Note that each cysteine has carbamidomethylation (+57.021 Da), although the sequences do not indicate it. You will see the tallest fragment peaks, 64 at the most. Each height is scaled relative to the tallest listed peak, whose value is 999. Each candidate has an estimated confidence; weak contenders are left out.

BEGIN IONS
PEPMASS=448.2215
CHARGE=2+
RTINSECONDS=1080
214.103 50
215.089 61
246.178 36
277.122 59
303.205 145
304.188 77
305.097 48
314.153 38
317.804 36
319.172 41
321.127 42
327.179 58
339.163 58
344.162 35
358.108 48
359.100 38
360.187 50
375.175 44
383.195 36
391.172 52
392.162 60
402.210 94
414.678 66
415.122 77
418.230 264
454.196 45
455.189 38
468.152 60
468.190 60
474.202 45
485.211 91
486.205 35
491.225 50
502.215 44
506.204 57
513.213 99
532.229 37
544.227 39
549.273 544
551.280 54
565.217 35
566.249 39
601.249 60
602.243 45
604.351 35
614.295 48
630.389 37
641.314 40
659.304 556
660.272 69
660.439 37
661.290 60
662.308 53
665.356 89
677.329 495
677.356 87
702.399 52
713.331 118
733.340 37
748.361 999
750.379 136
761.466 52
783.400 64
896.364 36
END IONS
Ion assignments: y2 (246.178), y3 (303.205), y4 (418.230), y5 (549.273), y6 (677.329), y6^2 (339.163), y7 (748.361), a3 (319.172)
Proposed sequence: FAQMN[+0.9840]GVK (high, 98%)
Modifications: deamidation on N5
Theoretical neutral mass: 894.4269 Da
Error: +1.7 ppm
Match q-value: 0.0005
Protein match: Valine--tRNA ligase (valS, Q57DG5)
Taxon: Brucella abortus
Precursor neutral mass: 894.428 Da

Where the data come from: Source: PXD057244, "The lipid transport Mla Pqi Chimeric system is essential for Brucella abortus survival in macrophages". In terms of species, the sample is from Brucella abortus. Conditions of this sample: material: cell lysate; extract: Strep-tag affinity pull-down of MpcA (MagStrep XT beads). Proteolysis was carried out with trypsin. Measurements were performed with timsTOF Pro as the instrument.